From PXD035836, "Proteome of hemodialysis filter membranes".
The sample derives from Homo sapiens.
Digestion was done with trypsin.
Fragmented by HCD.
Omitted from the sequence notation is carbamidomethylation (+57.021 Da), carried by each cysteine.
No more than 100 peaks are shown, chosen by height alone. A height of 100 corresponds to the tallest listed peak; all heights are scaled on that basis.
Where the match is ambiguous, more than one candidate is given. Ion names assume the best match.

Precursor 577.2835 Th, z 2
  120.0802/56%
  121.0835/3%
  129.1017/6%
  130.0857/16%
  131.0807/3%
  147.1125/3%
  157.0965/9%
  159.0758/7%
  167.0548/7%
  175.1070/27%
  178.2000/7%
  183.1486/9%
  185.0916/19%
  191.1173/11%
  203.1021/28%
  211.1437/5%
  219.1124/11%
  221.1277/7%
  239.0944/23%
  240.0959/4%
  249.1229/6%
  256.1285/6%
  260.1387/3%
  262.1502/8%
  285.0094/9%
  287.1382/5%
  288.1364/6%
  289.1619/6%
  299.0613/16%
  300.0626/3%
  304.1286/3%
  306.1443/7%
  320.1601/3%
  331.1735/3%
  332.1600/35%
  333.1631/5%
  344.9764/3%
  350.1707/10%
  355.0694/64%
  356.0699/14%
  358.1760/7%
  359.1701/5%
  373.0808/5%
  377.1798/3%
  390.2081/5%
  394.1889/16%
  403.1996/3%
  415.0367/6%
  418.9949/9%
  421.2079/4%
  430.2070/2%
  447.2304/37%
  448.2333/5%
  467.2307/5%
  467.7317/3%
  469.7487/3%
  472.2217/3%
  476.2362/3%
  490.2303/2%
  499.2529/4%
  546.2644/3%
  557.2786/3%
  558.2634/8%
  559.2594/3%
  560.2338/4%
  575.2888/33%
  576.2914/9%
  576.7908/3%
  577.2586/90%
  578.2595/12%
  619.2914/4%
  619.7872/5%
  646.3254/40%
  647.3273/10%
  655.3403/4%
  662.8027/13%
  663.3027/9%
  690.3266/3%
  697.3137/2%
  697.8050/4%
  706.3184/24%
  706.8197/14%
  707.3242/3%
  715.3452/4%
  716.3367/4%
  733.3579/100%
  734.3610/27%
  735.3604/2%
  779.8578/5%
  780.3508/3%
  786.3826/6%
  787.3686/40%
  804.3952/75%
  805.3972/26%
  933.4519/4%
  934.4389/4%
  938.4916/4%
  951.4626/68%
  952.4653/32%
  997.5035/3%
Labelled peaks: 289.1619 y_3 +GGR; 390.2081 y_4 +T; 447.2304 y_5 +G; 575.2888 y_6 +Q; 646.3254 y_7 +A; 733.3579 y_8 +S; 804.3952 y_9 +A; 951.4626 y_10 +F; 476.2362 y_10²⁺; 203.1021 b_2 +TT; 350.1707 b_3 +F; 421.2079 b_4 +A; 430.2070 y_5-NH3; 557.2786 y_6-H2O; 558.2634 y_6-NH3; 715.3452 y_8-H2O; 716.3367 y_8-NH3; 358.1760 y_8-H2O²⁺; 786.3826 y_9-H2O; 787.3686 y_9-NH3; 394.1889 y_9-NH3²⁺; 933.4519 y_10-H2O; 934.4389 y_10-NH3; 467.2307 y_10-H2O²⁺; 185.0916 b_2-H2O; 332.1600 b_3-H2O; 403.1996 b_4-H2O; 490.2303 b_5-H2O; 175.1070 a_2; 131.0807 internal AS-CO; 159.0758 internal AS; 191.1173 internal FA-CO; 219.1124 internal FA; 221.1277 internal TF-CO; 249.1229 internal TF; 288.1364 internal FAS-H2O; 306.1443 internal FAS; 320.1601 internal TFA; 377.1798 internal FASA; 120.0802 imm F; 121.0835 imm F 13C; 333.1631 b_3-H2O 13C; 448.2333 y_5 13C; 467.7317 y_10-H2O²⁺ 13C; 576.2914 y_6 13C; 647.3273 y_7 13C; 734.3610 y_8 13C; 735.3604 y_8 13C2; 805.3972 y_9 13C; 952.4653 y_10 13C
Best hit: TTFASAQGTGGR
Confidence: 99%
Other possibilities: -
Mods: none; Theoretical neutral mass: 1152.5523 Da; Explained intensity: 64%; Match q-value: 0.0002; From protein: Protein 4.2 (EPB42, P16452); Location: 290-301; Taxon: Homo sapiens; Observed mass: 1152.552 Da; Termini: one end was not made by the enzyme